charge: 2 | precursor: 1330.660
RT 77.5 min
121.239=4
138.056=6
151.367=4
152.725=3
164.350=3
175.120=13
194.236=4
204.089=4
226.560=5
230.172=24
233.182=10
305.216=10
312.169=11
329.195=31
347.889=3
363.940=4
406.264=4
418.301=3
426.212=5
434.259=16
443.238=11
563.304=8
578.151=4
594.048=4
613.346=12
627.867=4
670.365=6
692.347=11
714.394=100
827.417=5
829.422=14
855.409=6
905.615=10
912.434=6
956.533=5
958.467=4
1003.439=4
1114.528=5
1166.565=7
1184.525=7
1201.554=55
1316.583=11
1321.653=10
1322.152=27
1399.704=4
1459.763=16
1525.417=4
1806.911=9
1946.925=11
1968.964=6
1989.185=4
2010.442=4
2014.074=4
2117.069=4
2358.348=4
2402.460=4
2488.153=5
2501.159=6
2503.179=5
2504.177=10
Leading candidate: (tmtpro)-EEEYGK(tmtpro)DNEEDTGLNPGR 0.99
PTMs: a TMTpro tag on the N-terminus and a TMTpro tag on K6
Elemental formula: C99[13C]14H176N26[15N]4O43
Monoisotopic mass: 2659.2859 Da
Cleavages seen: 14 of 17
From protein: Receptor-type tyrosine-protein phosphatase zeta (Ptprz1, B9EKR1)
Residues: 430-447
Precursor neutral mass: 2659.305 Da
Order not fixed by the main ion series: N8-E9, G13-L14, P16-G17
Peak annotations: 175.12 = y1; 305.22 = tag ion; 312.17 = y3-17; 329.20 = y3; 406.26 = a1; 426.21 = y4-17; 434.26 = b1; 443.24 = y4; 563.30 = b2; 613.35 = y6; 692.35 = b3; 714.39 = y7; 827.42 = a4; 829.42 = y8; 855.41 = b4; 912.43 = b5; 958.47 = y9; 1166.57 = b15^2+; 1184.53 = y11-17; 1201.55 = y11; 1316.58 = y12; 1321.65 = precursor-18^2+; 1322.15 = precursor-17^2+; 1459.76 = b7; 1946.93 = b11; 1968.96 = y15

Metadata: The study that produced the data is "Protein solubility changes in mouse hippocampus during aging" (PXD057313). In terms of species, the sample is from Mus musculus. Sample conditions: run type: fraction series; material: hippocampus; fraction: 13. The proteins had been digested by trypsin. Instrument and fragmentation method: Orbitrap Exploris 480, HCD.